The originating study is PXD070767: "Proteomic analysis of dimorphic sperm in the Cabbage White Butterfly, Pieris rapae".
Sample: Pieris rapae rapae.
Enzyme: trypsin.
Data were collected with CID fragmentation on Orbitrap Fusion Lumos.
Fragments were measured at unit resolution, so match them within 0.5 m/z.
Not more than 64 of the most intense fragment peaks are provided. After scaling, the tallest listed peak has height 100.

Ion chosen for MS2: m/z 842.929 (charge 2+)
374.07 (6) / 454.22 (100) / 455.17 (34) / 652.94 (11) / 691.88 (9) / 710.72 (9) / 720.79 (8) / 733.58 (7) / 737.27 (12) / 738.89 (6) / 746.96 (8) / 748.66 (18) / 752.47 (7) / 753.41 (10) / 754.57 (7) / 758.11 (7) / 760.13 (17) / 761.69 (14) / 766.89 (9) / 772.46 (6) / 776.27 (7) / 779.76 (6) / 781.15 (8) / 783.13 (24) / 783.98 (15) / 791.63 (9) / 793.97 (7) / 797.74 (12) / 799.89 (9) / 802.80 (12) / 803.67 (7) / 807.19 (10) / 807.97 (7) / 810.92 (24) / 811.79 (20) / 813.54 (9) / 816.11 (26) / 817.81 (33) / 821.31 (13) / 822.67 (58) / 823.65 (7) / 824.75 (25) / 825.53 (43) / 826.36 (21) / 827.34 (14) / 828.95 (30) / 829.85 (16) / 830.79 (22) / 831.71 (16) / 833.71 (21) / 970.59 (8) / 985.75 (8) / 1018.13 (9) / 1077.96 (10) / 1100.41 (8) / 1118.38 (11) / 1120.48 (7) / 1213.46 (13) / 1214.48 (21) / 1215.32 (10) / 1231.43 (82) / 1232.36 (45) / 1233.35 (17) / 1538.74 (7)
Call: NC[+57.0215]VVLC[+57.0215]DAWLPPLK
Probability: 0.90
Theoretical neutral mass: 1683.8477 Da | Intensity explained: 33% | Cleavages seen: 5 of 13 | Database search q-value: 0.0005 | Protein match: AAA+ ATPase domain-containing protein (PMACD_LOCUS3032, A0A821NVF4) | Location: 167-180 | Order not shown by the fragments: N1-V3, V4-A8, P11-L13
Assigned peaks: 374.07 = b3+; 454.22 = y4+; 455.17 = y4+ isotope; 753.41 = y6+; 833.71 = precursor-H2O++; 1100.41 = b9-H2O+; 1118.38 = b9+; 1213.46 = b10-H2O+; 1214.48 = b10-NH3+; 1215.32 = b10-NH3+ isotope; 1231.43 = b10+; 1232.36 = b10+ isotope; 1538.74 = b13+